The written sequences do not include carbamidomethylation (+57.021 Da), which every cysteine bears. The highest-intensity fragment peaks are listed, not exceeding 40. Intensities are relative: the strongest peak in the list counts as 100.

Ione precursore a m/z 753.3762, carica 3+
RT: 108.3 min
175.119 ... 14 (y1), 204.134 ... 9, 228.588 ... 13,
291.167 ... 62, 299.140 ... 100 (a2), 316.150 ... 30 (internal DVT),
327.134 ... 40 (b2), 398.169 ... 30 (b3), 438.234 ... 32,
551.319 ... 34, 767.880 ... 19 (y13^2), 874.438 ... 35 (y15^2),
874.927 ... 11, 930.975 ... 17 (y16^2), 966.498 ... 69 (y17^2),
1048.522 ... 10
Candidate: YYALNVPLRDGVDDVTYER (prob. 0.90)
Molecular formula: C101H152N26O33; Calculated monoisotopic mass: 2257.1015 Da; Matched intensity: 67%; Cleavages seen: 5 of 18; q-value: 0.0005; From protein: Histone deacetylase (hda-3, G5ECH0); Location: 220-238; Observed mass: 2257.107 Da

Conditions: The sample was prepared from Caenorhabditis elegans. Proteolysis was carried out with trypsin. Mass spectrometer: Q Exactive HF. Fragmentation method: HCD.